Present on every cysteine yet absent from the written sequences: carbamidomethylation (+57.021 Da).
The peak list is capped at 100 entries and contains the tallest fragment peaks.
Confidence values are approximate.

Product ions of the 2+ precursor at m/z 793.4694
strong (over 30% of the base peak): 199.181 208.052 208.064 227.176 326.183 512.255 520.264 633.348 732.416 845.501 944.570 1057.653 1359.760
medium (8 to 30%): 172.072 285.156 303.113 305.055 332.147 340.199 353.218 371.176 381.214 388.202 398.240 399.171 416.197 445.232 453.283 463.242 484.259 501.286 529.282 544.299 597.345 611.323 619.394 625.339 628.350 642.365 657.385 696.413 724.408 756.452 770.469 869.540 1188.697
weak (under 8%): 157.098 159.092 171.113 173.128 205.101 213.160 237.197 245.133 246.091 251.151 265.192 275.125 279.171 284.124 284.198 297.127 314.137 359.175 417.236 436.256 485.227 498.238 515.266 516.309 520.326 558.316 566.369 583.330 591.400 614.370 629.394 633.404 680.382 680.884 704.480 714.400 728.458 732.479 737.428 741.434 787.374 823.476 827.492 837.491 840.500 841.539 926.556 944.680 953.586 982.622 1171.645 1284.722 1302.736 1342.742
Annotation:
326.183 y3
463.242 y4
520.264 y5
633.348 y6
732.416 y7
845.501 y8
944.570 y9
1057.653 y10
1188.697 y11
1302.736 y12
1359.760 y13
680.382 y13^2
227.176 b2
284.198 b3
398.240 b4
529.282 b5
642.365 b6
741.434 b7
953.586 b9
171.113 y2-H2O
445.232 y4-H2O
1342.742 y13-NH3
381.214 b4-NH3
512.255 b5-NH3
625.339 b6-NH3
724.408 b7-NH3
837.491 b8-NH3
199.181 a2
501.286 a5
614.370 a6
172.072 internal GN
213.160 internal IV
245.133 internal MI
246.091 internal NM
251.151 internal HL
275.125 internal HH
285.156 internal LGN
303.113 internal GNM
332.147 internal GHH
359.175 internal NMI
416.197 internal LGNM
680.884 y13^2+i
Ranked matches:
  LLGNMIVIVLGHHLG (confidence 99%)
Modified residues: none; Error: +4.3 ppm; Explained intensity: 61%; Bonds covered: 11 of 14; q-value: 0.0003; Cleavage: one end was not made by the enzyme

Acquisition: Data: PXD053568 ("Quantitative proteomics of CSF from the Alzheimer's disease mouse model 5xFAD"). Sample source (organism): Mus musculus. Conditions of this sample: material: cerebrospinal fluid. Digestion enzyme: trypsin. Instrument used: Q Exactive HF. Fragmentation used: HCD.